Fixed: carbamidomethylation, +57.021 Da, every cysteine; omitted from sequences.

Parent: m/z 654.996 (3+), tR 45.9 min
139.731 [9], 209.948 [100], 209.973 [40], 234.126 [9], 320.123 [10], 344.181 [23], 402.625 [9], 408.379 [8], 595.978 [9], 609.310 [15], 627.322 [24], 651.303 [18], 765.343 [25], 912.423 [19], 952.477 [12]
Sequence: LHQTFPVEVFNFNQDK
Match probability: 90%
Modifications: none
Calculated monoisotopic mass: 1961.9636 Da
Explained intensity: 34%
Protein's organism: Dictyostelium discoideum
Neutral mass: 1961.966 Da
Peaks accounted for:
* 609.310 = b5-H2O
* 627.322 = b5
* 651.303 = y5
* 765.343 = y6
* 912.423 = y7
* 952.477 = b8

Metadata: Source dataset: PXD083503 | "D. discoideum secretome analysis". The sample is from Dictyostelium discoideum. Sample conditions: material: culture supernatant (secretome); treatment: starvation; time: 6 h; medium: phosphate buffer-sorbitol with 100 µM CaCl2. Digestion was done with trypsin. The instrument used was Q Exactive.